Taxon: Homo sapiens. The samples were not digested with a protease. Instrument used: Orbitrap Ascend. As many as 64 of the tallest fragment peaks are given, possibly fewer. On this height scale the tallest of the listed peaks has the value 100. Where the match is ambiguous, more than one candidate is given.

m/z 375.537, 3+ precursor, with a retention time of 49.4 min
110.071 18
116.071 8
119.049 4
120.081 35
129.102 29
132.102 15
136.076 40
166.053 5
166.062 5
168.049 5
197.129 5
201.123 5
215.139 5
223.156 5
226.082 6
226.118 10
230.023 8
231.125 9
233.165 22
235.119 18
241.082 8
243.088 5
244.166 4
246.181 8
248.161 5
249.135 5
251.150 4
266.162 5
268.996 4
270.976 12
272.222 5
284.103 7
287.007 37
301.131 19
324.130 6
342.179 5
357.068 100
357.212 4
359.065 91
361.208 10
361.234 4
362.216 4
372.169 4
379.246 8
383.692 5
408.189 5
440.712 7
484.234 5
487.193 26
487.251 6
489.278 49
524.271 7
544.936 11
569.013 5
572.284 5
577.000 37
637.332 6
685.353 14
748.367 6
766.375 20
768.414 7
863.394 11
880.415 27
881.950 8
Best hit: KHIEEENLI (prob. 99%)
PTMs: none
Formula: C49H81N13O17
Calculated monoisotopic mass: 1123.5873 Da
Matched intensity: 16%
Bond coverage: 6 of 8
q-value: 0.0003
Protein's organism: Homo sapiens
Observed mass: 1123.589 Da
Order not shown by the fragments: K1-H2
Fragment assignments:
110.071 18 H immonium
116.071 8 ?
119.049 4 ?
120.081 35 ?
129.102 29 ?
132.102 15 y1
136.076 40 ?
166.053 5 ?
166.062 5 ?
168.049 5 ?
197.129 5 ?
201.123 5 ?
215.139 5 ?
223.156 5 ?
226.082 6 ?
226.118 10 ?
230.023 8 ?
231.125 9 ?
233.165 22 ?
235.119 18 ?
241.082 8 ?
243.088 5 ?
244.166 4 ?
246.181 8 ?
248.161 5 ?
249.135 5 b2-17
251.150 4 ?
266.162 5 b2
268.996 4 ?
270.976 12 ?
272.222 5 ?
284.103 7 ?
287.007 37 ?
301.131 19 ?
324.130 6 ?
342.179 5 ?
357.068 100 ?
357.212 4 ?
359.065 91 ?
361.208 10 ?
361.234 4 b3-18
362.216 4 b3-17
372.169 4 ?
379.246 8 b3
383.692 5 b6^2
408.189 5 ?
440.712 7 b7^2
484.234 5 ?
487.193 26 ?
487.251 6 ?
489.278 49 ?
524.271 7 ?
544.936 11 ?
569.013 5 ?
572.284 5 ?
577.000 37 ?
637.332 6 b5
685.353 14 ?
748.367 6 b6-18
766.375 20 b6
768.414 7 ?
863.394 11 b7-17
880.415 27 b7
881.950 8 ?